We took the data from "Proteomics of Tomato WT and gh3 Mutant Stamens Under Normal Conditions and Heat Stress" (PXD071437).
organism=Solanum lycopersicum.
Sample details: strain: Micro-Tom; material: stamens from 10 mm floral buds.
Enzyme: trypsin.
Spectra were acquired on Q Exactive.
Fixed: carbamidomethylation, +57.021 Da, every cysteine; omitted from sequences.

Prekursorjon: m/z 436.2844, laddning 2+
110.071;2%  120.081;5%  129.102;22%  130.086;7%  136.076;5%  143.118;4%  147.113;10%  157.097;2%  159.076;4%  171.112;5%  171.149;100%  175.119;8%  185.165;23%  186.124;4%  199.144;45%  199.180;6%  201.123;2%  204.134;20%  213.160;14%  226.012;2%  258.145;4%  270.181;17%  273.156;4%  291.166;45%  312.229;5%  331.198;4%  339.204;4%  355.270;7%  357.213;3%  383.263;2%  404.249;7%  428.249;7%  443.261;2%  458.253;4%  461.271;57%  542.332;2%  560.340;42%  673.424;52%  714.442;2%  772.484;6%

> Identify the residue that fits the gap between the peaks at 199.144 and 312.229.
Gap: 113.085 | Match: leucine or isoleucine (L/I) | Residue mass: 113.084

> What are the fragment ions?
147.113: y(1)
204.134: y(2)
291.166: y(3)
404.249: y(4)
461.271: y(5)
560.340: y(6)
673.424: y(7)
199.144: b(2)
312.229: b(3)
129.102: y(1)-H2O
130.086: y(1)-NH3
186.124: y(2)-H2O
273.156: y(3)-H2O
443.261: y(5)-H2O
542.332: y(6)-H2O
171.149: a(2)
143.118: int(GL-CO)
157.097: int(VG)
171.112: int(GL)
185.165: int(VI-CO)
201.123: int(LS)
213.160: int(VI)
258.145: int(GLS)
270.181: int(IVG)
357.213: int(VGLS)
383.263: int(IVGL)

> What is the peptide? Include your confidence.
VVIVGLSGK
ID confidence: almost certain

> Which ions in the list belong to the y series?
y1, y2, y3, y4, y5, y6 and y7.

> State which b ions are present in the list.
b2 and b3.

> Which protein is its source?
Cupin type-1 domain-containing protein (LOC104644304, A0A3Q7FAG9), residues 262 to 270.

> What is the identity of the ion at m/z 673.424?
The peak at m/z 673.424 comes from y(7), that is, the last 7 residues (IVGLSGK), charge 1+.